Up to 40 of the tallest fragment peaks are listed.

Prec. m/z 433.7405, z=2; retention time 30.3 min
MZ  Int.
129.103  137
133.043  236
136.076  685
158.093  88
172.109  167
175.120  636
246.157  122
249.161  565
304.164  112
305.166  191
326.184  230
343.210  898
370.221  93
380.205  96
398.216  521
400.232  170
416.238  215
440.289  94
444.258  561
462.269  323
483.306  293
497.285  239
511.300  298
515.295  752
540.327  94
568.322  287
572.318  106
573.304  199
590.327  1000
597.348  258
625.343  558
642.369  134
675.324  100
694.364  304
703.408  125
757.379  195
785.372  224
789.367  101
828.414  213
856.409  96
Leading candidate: YIQSTVR
How sure: 99%
Elemental formula: C38H63N11O12
Monoisotopic mass: 865.4658 Da
Precursor error: +0.8 ppm
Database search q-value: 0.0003
Species: Mycobacterium tuberculosis
Order not fixed by the main ion series: S4-V6
Ion assignments:
ion	m/z
y1	175.120
y4	462.269
y5	590.327
y6	703.408
y1-NH3	158.093
y4-H2O	444.258
y5-H2O	572.318
y5-NH3	573.304
b6-NH3	675.324
a2	249.161
immonium Y	136.076
Probable second peptide in the scan: RPGSIGGC(cam)ATPAR, charge 3, m/z 433.89; its peaks: y2 246.157, y3 343.210, b4 398.216, b5 511.300, y5 515.295, b6 568.322, b7 625.343, b8 785.372, y8 789.367, b9 856.409

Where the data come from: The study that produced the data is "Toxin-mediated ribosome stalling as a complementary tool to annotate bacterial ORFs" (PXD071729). Material from Mycobacterium tuberculosis H37Rv was analysed. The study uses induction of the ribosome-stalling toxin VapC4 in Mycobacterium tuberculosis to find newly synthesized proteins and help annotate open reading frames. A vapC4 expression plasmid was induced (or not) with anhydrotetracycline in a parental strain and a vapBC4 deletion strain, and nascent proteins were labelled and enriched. Digestion of the proteins employed trypsin. These spectra were measured on Orbitrap Eclipse.